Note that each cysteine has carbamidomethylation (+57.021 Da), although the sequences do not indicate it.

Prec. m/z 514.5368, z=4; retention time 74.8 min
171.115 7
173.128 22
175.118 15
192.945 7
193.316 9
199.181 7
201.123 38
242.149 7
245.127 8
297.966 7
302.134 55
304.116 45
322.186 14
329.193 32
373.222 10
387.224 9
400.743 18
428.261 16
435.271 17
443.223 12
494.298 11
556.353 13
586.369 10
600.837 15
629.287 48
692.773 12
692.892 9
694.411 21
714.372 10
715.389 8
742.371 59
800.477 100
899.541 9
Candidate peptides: {"KAQDEGLLSDVVPFKVPGR": 0.99}
Calculated monoisotopic mass: 2054.1160 Da
Mass error: +1.0 ppm
Bond coverage: 10 of 18
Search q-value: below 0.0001
From protein: Trifunctional enzyme subunit beta, mitochondrial (HADHB, O46629)
Location: 255-273
Protein's organism: Bos taurus
Measured neutral mass: 2054.118 Da
Fragment matches:
mz,ion
173.128,internal-LS-28
175.118,y1
201.123,internal-LS
245.127,internal-PF
302.134,internal-SDV
329.193,y3
373.222,internal-PFK
400.743,y7^2
428.261,y4
443.223,b4
556.353,y5
600.837,y11^2
629.287,b6
714.372,a7
742.371,b7
800.477,y7
899.541,y8

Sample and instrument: The biological material was derived from Bos taurus. Sample conditions: material: anterior pituitary; time: 21 weeks of age. Enzymatic digestion was performed using trypsin. Setup: Q Exactive HF, HCD.